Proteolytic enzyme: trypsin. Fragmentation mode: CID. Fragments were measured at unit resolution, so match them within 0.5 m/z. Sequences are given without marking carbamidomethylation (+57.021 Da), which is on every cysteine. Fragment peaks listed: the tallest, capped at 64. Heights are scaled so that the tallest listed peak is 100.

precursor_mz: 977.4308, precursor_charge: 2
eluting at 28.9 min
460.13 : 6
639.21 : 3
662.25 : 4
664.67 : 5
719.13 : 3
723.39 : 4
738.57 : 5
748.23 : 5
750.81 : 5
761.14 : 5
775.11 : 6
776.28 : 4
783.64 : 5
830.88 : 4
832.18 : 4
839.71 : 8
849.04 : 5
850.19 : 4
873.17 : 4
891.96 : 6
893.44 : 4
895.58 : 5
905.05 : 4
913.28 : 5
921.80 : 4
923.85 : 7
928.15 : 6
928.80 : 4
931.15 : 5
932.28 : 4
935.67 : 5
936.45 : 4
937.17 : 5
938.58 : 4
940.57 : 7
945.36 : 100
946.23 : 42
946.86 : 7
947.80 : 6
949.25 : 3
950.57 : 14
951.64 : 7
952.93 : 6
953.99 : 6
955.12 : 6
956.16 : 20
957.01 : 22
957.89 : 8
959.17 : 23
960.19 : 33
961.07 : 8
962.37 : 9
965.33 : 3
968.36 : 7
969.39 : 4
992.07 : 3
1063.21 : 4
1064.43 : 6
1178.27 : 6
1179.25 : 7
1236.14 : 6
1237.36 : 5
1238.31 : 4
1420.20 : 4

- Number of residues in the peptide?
  Length: 17 residues.

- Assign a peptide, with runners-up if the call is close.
  M[+15.9949]QEENKDACATAEALEK (confident, 99%)

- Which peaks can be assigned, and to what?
  * 460.13 = y(4)
* 748.23 = a(6)
* 873.17 = b(7)-H2O
* 945.36 = b(8)-NH3
* 946.23 = b(8)-NH3 13C
* 962.37 = b(8)

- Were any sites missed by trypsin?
  1 missed, following K6.

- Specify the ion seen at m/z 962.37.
  m/z 962.37 is labelled b(8), which refers to the first 8 residues (MQEENKDA), charge 1+.

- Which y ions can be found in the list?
  y4.